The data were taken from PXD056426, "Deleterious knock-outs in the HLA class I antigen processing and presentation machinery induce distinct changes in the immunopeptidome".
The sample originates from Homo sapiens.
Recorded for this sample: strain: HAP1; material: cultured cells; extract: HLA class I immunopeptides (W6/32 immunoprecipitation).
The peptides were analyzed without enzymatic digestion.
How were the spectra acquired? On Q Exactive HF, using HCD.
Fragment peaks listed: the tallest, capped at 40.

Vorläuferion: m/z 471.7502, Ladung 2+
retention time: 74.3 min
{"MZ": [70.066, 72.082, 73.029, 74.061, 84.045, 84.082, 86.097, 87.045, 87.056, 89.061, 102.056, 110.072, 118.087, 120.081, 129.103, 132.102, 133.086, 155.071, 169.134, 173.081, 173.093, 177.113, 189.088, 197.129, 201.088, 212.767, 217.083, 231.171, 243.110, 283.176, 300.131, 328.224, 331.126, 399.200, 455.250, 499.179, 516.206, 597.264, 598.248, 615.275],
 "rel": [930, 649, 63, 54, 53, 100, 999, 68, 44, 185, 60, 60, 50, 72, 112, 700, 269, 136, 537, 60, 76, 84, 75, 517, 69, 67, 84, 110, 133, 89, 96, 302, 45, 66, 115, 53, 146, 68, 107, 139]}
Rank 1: SENQGVPVL [firm, 99%]
Modified residues: none
Formula: C40H67N11O15
Calculated mass: 941.4818 Da
Intensity explained: 77%
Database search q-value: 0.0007
Protein match: ADP-ribosylation factor-like protein 4A (ARL4A, P40617)
Residues: 122-130
Neutral mass: 941.486 Da
Order not shown by the fragments: S1-E2, Q4-G5
Peak assignments: 86.097 = imm(L/I), 70.066 = imm(P), 132.102 = y1, 72.082 = imm(V), 169.134 = internal-VP-28, 197.129 = internal-VP, 328.224 = y3, 516.206 = b5, 615.275 = b6, 243.110 = internal-NQ, 231.171 = y2, 598.248 = b6-17, 300.131 = internal-NQG, 217.083 = b2, 189.088 = a2, 597.264 = b6-18, 399.200 = internal-NQGV, 102.056 = imm(E), 84.045 = imm(E-18), 499.179 = b5-17, 331.126 = b3, 87.056 = imm(N)